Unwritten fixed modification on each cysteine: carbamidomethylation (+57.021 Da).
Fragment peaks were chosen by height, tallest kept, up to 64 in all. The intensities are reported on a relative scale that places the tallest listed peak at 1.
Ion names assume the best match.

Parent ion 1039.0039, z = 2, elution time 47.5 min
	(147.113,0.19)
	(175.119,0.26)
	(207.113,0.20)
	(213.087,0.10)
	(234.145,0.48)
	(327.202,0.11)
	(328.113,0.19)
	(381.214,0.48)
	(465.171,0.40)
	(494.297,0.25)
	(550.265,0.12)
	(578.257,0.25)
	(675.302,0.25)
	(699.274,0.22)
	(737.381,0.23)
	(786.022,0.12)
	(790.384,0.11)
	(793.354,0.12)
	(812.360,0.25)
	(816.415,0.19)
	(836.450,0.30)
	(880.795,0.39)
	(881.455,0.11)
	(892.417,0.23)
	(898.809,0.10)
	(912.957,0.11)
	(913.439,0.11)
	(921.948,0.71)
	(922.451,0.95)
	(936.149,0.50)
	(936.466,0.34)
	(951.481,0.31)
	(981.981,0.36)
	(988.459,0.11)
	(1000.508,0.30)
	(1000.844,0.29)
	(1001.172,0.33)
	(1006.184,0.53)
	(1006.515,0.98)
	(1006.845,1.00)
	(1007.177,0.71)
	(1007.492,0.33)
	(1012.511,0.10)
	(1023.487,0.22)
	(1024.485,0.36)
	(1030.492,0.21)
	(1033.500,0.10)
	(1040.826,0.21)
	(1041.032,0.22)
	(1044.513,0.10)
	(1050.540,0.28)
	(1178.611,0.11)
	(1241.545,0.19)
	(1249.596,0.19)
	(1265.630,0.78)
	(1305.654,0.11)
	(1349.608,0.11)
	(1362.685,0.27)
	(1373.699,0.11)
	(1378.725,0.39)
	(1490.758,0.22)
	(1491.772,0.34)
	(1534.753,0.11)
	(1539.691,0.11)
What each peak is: 147.113: y1; 207.113: a2; 234.145: y2; 328.113: internal PDN(+0.98); 381.214: y3; 465.171: internal PDN(+0.98)H; 494.297: y4; 578.257: internal PDN(+0.98)HL; 699.274: b6; 737.381: y6; 812.360: b7; 836.450: y7; 921.948: y16++; 922.451: y16++ M+1; 951.481: y8; 1030.492: precursor-NH3++; 1050.540: y9; 1178.611: y10; 1241.545: b11; 1265.630: y11; 1378.725: y12
Proposed peptide: AYPDN(+0.98)HLSQVDVNELFSK
Conf.: probable
PTMs: deamidation on N5; Formula: C92H137N23O32; Monoisotopic mass: 2075.9800 Da; Explained intensity: 40%; Bonds covered: 12 of 17; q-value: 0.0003; From protein: Pre-mRNA cleavage complex 2 protein Pcf11 (PCF11, O94913); Position in protein: 1258-1275; Order not shown by the fragments: A1-Y2, P3-H6, N13-E14

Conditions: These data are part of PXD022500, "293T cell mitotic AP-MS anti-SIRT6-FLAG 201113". Taxon: Homo sapiens. Sample conditions: strain: HEK293T; material: cells; treatment: paclitaxel (mitotic arrest); time: mitosis; medium: DMEM with 10% fetal bovine serum; extract: anti-FLAG immunoprecipitation, in-gel digest. Proteolytic enzyme: trypsin. The spectra come from Q Exactive HF, and fragmentation was by HCD.